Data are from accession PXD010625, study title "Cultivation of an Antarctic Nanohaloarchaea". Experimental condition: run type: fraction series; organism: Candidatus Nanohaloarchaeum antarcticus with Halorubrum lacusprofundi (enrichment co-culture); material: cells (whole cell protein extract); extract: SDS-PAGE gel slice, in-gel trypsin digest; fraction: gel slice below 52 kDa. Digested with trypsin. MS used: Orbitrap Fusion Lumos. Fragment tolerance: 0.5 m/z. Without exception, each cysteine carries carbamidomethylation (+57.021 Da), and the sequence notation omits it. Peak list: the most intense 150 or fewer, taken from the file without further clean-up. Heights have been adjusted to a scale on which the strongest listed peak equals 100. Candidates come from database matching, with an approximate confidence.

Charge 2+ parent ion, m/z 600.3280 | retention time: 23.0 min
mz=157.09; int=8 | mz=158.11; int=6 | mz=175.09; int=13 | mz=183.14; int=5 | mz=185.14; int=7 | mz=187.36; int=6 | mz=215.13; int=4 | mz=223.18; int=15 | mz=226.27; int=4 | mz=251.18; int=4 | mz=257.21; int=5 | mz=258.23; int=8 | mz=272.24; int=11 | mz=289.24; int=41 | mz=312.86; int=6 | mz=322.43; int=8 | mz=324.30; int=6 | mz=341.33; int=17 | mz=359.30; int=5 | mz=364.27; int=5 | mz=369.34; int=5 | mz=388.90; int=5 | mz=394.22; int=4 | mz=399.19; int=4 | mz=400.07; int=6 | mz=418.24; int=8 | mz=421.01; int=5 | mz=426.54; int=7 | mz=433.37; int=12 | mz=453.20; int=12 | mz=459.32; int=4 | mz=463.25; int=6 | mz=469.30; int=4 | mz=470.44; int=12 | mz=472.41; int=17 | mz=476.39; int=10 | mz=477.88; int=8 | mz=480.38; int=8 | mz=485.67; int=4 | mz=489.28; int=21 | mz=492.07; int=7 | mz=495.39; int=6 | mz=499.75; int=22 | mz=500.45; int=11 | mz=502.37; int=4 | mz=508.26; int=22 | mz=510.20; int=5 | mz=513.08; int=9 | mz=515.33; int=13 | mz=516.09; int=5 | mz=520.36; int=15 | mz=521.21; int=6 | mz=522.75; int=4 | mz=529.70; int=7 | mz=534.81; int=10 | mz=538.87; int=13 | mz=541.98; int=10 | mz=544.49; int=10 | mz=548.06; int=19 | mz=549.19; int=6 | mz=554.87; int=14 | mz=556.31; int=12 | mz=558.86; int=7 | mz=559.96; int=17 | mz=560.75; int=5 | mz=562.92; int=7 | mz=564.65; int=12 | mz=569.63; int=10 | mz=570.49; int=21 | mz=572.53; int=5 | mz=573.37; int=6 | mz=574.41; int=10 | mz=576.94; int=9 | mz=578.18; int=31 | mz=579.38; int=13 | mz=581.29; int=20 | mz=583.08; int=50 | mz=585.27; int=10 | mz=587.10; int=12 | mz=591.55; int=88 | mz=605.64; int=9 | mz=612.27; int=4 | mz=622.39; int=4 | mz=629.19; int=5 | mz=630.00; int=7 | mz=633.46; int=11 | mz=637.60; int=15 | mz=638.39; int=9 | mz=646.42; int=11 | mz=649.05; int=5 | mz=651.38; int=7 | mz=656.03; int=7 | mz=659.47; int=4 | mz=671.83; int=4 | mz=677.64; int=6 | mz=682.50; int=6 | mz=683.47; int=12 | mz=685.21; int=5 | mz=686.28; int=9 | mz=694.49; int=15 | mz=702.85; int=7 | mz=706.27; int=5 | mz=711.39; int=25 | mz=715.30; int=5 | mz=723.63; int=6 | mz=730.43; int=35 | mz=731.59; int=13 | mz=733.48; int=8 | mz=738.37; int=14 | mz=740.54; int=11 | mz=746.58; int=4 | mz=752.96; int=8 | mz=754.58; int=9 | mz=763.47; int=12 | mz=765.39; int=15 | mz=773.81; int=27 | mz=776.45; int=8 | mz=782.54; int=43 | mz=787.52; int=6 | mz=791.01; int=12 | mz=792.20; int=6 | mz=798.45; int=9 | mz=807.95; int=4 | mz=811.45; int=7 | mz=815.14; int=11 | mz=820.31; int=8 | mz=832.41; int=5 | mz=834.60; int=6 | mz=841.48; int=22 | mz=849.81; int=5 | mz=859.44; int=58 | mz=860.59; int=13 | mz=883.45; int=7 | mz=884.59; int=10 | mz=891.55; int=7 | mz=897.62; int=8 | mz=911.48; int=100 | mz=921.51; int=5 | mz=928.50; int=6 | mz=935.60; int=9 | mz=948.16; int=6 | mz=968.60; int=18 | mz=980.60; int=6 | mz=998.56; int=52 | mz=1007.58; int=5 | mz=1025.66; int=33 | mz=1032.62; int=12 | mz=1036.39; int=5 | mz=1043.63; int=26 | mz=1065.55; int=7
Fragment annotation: y1 (175.09), y3 (289.24), y4 (418.24), y5 (489.28), y7 (730.43), y8 (859.44), b2 (185.14), b3 (341.33), b4 (470.44), b6 (711.39), b7 (782.54), b8 (911.48), b9 (968.60), b10 (1025.66), y2-NH3 (215.13), y3-NH3 (272.24), y8-H2O (841.48), y9-NH3 (998.56), b3-NH3 (324.30), b10-H2O (1007.58), a2 or y1-H2O (157.09), p-H2O 2+ (591.55), y7 isotope (731.59), y8 isotope (860.59)
Candidate: ALREQLAEGGR - 99%
Modifications: none | Calculated monoisotopic mass: 1198.6418 Da | Intensity explained: 36% | Precursor neutral mass: 1198.641 Da